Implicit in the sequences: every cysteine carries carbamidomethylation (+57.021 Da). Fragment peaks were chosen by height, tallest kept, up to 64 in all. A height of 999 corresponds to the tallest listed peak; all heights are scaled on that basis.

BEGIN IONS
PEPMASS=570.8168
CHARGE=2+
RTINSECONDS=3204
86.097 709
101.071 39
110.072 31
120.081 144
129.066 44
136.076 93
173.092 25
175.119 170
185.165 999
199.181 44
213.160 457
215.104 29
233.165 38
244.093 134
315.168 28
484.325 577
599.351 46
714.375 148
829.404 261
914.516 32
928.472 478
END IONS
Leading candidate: VIVDDDPLVR
Confidence in the match: 99%
Lower-ranked matches: none found
Mass error: +0.4 ppm
Share of listed intensity explained: 86%
Backbone bonds with an ion: 6 of 9
Assignments:
- 185.17: a2
- 86.10: imm(L/I)
- 484.33: y4
- 928.47: y8
- 213.16: b2
- 829.40: y7
- 175.12: y1
- 714.38: y6
- 599.35: y5
- 215.10: VD internal

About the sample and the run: Source organism: Microbacterium sp. The digesting enzyme was trypsin. The mass spectrometer used for acquisition was Q Exactive HF.